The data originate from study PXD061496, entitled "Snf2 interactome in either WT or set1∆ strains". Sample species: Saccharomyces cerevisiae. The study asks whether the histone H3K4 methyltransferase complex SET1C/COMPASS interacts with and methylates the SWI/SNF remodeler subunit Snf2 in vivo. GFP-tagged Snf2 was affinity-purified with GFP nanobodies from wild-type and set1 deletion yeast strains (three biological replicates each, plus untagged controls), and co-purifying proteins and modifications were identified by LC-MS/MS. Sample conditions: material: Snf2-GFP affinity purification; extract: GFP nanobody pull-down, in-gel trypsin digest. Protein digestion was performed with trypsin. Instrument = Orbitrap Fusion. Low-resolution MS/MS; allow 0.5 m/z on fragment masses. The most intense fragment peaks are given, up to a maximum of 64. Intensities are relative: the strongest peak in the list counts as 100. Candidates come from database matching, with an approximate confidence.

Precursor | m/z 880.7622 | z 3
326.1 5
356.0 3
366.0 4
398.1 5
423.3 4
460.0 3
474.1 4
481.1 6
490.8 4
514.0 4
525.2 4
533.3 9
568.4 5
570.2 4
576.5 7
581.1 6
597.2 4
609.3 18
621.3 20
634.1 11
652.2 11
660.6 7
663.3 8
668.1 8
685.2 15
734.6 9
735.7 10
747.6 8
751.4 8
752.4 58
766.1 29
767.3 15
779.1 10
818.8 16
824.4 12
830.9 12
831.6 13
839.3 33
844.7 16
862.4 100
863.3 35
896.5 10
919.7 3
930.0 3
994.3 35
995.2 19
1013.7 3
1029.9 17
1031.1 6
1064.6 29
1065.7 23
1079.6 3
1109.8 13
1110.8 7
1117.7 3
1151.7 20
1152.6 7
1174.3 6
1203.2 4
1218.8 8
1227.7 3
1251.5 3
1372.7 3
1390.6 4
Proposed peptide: NAPLDSKDENFASVSPAGPSSVHNAK picked at isotope +1
Confidence in the match: moderate
Measured neutral mass: 2639.265 Da (M+1 peak)
Fragment annotation:
ion	m/z
y8	839.3
y11	1064.6
y11 isotope	1065.7
y12	1151.7
y24 3+	818.8
b8-NH3	824.4
b12 2+	652.2
y9	896.5
y12 isotope	1152.6
y12 2+	576.5
y5	568.4
y24 2+	1227.7